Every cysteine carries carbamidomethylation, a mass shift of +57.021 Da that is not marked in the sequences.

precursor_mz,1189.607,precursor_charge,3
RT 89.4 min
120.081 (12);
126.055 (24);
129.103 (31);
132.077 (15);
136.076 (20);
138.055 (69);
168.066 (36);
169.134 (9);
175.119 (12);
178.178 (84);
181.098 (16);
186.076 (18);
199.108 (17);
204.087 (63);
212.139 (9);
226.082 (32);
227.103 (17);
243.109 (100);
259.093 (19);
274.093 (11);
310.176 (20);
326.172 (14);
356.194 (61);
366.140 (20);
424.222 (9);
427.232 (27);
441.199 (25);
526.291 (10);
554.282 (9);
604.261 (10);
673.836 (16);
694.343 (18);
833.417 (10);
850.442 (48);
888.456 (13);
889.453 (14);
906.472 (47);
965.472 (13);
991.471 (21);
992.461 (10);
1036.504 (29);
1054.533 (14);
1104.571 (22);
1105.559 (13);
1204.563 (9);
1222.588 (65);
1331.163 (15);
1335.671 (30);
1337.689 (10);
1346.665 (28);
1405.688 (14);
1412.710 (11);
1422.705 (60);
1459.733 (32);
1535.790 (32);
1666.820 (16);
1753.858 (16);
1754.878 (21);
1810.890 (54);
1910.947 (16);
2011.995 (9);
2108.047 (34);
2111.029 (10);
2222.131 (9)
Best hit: NQLASTKYPEVDLPTVGSMLSIWADRPSAEYK
Estimated confidence: near certain
Next best: none
Mods: none
Molecular formula: C159H248N40O51S
Theoretical neutral mass: 3565.7763 Da
Backbone bonds with an ion: 19 of 31
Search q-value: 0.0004
Neutral mass: 3565.799 Da
Specificity: one end was not made by the enzyme
Order not fixed by the main ion series: N1-Q2, S5-K7, P9-D12, P14-V16, P27-E30, Y31-K32
Fragment ions: y1-H2O = 129.103 | imm(Y) = 136.076 | int. PT-H2O = 181.098 | int. PT = 199.108 | b2-NH3 = 226.082 | int. PE = 227.103 | b2 = 243.109 | y2 = 310.176 | int. PEV = 326.172 | b3 = 356.194 | b4 = 427.232 | int. PEVD = 441.199 | int. PEVDL = 554.282 | b12++ = 673.836 | y6 = 694.343 | y7-NH3 = 833.417 | y7 = 850.442 | b8-H2O = 888.456 | b8-NH3 = 889.453 | b8 = 906.472 | y8 = 965.472 | y9 = 1036.504 | y19++ = 1054.533 | y10-H2O = 1204.563 | y10 = 1222.588 | y24++ = 1331.163 | y11 = 1335.671 | b12 = 1346.665 | y12-NH3 = 1405.688 | y25++ = 1412.710 | y12 = 1422.705 | b13 = 1459.733 | y13 = 1535.790 | y14 = 1666.820 | y15 = 1753.858 | y16 = 1810.890 | y19 = 2108.047

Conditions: The protein sample was treated with trypsin for digestion. MS instrument: Orbitrap Fusion Lumos | fragmentation: HCD.